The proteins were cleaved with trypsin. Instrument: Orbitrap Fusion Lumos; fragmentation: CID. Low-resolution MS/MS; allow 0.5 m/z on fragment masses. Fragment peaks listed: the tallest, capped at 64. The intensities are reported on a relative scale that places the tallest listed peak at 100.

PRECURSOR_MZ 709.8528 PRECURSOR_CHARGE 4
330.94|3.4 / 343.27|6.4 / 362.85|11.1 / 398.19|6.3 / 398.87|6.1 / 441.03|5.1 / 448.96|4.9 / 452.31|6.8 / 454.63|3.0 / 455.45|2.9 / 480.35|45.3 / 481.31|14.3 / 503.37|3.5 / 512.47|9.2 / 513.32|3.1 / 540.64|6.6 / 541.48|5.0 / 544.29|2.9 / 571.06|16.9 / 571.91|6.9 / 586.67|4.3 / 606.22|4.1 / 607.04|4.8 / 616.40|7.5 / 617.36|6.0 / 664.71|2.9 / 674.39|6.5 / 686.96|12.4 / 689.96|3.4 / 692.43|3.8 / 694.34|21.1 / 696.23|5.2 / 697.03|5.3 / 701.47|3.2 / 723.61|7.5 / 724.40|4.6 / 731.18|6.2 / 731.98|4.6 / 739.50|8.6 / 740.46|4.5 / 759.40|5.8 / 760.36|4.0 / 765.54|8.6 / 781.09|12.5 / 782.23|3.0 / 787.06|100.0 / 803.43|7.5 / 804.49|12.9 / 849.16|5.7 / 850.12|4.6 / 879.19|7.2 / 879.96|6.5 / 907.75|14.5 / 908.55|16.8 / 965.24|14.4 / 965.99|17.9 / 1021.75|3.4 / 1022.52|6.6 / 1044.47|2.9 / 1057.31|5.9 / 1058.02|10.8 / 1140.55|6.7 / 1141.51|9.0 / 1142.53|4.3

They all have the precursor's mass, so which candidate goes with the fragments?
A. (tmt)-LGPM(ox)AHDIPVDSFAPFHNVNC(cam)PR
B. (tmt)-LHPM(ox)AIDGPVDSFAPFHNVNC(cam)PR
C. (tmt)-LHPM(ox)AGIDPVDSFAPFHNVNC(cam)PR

Answer: B
How many b and y ions match? 16 for A, 26 for B and 22 for C.

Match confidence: high
Fragment annotation:
480.35 → b2
571.06 → y9++
908.55 → b6
907.75 → y16++
965.24 → y17++
481.31 → b2 isotope
804.49 → b13-H2O++
781.09 → y13++
362.85 → b4++
512.47 → b7++
452.31 → a2
1140.55 → y9
343.27 → b1
759.40 → y6
849.16 → b14++
1021.75 → y18++